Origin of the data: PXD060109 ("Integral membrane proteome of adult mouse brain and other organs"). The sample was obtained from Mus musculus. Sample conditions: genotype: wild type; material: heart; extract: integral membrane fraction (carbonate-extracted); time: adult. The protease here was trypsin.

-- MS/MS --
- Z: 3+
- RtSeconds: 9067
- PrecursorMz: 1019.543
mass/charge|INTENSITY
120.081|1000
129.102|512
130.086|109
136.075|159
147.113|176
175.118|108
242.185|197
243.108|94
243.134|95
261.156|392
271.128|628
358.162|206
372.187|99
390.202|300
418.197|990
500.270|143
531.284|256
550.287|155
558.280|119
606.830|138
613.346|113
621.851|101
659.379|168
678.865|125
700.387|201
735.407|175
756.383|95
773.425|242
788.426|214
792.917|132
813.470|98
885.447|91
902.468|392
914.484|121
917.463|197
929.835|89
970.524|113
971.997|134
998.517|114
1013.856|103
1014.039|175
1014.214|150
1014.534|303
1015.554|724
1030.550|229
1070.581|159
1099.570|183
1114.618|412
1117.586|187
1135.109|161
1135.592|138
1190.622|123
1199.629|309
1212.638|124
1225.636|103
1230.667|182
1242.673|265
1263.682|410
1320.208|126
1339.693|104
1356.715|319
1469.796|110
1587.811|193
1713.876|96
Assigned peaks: Imm-F at 120.081; y1-H2O at 129.102; y1-NH3 at 130.086; y1 at 147.113; int(LK) at 242.185; int(NQ) at 243.108; a2 at 243.134; y2 at 261.156; b2 at 271.128; int(LED) at 358.162; y3-H2O at 372.187; y3 at 390.202; b3 at 418.197; int(LKEE) at 500.270; b4 at 531.284; b9-H2O++ at 550.287; b10-H2O++ at 606.830; y10++ at 621.851; b5 at 659.379; y11++ at 678.865; y12++ at 735.407; y6 at 773.425; b6 at 788.426; y13++ at 792.917; y7-NH3 at 885.447; y7 at 902.468; b7 at 917.463; y16++ at 970.524; b16++ at 971.997; y8-NH3 at 998.517; p-NH3+++ at 1013.856; y17++ at 1014.039; y17++ isotope at 1014.534; y8 at 1015.554; b8 at 1030.550; y18++ at 1070.581; b9-H2O at 1099.570; y9 at 1114.618; b9 at 1117.586; y19++ at 1135.109; b20-H2O++ at 1190.622; b20++ at 1199.629; b10-H2O at 1212.638; y10-NH3 at 1225.636; b10 at 1230.667; y10 at 1242.673; y21++ at 1263.682; y22++ at 1320.208; y11-NH3 at 1339.693; y11 at 1356.715; y12 at 1469.796; b13 at 1587.811; y14 at 1713.876
Peptide call: [Formyl]-ELFLKEEISLLEDLNQVIENRLENK
How sure: 0.90
Could also be: n/a
Formula: C135H222N34O46; Theoretical neutral mass: 3055.6077 Da; Intensity explained: 90%; From protein: Sarcalumenin (Srl, Q7TQ48); Residues: 304-328; Observed mass: 3055.607 Da